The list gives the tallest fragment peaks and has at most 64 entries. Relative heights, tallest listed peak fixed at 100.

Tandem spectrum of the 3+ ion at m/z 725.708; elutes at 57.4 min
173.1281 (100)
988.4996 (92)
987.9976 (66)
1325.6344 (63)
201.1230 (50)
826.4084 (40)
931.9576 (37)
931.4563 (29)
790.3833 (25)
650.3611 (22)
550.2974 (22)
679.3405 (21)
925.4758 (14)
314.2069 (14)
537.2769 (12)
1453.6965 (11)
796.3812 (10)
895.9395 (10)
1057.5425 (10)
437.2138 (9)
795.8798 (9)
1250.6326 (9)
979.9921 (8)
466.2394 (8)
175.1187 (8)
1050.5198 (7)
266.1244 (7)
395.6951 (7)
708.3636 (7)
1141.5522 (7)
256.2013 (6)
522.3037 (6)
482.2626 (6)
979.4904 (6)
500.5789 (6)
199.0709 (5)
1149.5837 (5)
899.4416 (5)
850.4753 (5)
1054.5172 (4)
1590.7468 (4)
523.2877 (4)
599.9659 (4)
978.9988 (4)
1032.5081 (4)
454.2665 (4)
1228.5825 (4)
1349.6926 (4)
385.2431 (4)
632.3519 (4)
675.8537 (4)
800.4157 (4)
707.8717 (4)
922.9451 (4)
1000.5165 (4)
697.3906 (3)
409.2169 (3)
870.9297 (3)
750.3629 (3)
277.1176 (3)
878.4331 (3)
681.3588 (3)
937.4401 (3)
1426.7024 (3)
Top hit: TVIASIHQPSSEVFELFDR, secure, 99%
Formula: C98H151N25O31; Bond coverage: 15 of 18; Precursor neutral mass: 2174.102 Da; Residues whose order the peaks leave open: T1-V2, S5-I6, F17-D18
Fragment annotation:
175.12 → y1
437.21 → y3
550.30 → y4
679.34 → y5
826.41 → y6
925.48 → y7
1054.52 → y8
1141.55 → y9
1228.58 → y10
1325.63 → y11
1453.70 → y12
1590.75 → y13
795.88 → y13^2
895.94 → y15^2
931.46 → y16^2
988.00 → y17^2
201.12 → b2
314.21 → b3
385.24 → b4
850.48 → b8
1250.63 → b12
1349.69 → b13
922.95 → y16-NH3^2
979.00 → y17-H2O^2
979.49 → y17-NH3^2
454.27 → b5-H2O
173.13 → a2
266.12 → internal HQ
277.12 → internal FE
409.22 → internal ASIH
466.24 → internal SIHQ
796.38 → y13^2 M+1
931.96 → y16^2 M+1
979.99 → y17-NH3^2 M+1
988.50 → y17^2 M+1

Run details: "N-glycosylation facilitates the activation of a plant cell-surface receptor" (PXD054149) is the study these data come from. Species sampled: Arabidopsis thaliana. Sample conditions: material: seedlings, MIK2-HA gel band; genotype: 35S::MIK2-HA overexpression; time: 2 weeks; medium: 1/2 MS plates; extract: anti-HA immunoprecipitation, in-gel trypsin digest. Peptides were produced with trypsin as the protease. Acquisition: HCD on Orbitrap Fusion Lumos.